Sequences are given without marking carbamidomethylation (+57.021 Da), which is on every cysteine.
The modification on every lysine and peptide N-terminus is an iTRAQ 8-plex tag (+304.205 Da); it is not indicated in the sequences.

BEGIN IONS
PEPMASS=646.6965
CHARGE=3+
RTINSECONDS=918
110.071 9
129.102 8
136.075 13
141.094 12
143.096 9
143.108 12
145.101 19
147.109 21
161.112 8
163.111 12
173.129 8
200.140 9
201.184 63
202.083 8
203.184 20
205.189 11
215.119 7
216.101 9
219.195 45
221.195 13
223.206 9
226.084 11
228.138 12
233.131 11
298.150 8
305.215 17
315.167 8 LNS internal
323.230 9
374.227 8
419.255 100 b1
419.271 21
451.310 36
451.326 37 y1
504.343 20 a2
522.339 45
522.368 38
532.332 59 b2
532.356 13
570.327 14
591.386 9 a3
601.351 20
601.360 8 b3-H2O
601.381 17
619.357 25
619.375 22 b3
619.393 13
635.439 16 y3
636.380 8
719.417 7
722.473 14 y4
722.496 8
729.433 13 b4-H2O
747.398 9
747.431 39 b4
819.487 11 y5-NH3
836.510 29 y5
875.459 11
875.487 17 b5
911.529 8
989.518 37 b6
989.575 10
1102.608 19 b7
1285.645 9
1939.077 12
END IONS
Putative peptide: NLSQQNLNSLAK
Chance of being right: 99%
Mods: only the fixed ones; Molecular formula: C69[13C]14H144N24[15N]2O26; Calculated mass: 1937.1155 Da; Precursor mass error: -24.7 ppm; Intensity explained: 39%; Bond coverage: 10 of 11; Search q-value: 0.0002

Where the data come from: The sample was prepared from Arachis hypogaea. Conditions of this sample: run type: fraction series; material: shell; extract: high-pH reversed-phase peptide fraction; itraq channels: mixed treatment conditions. For digestion, trypsin was used. The mass spectrometer used for acquisition was TripleTOF 5600.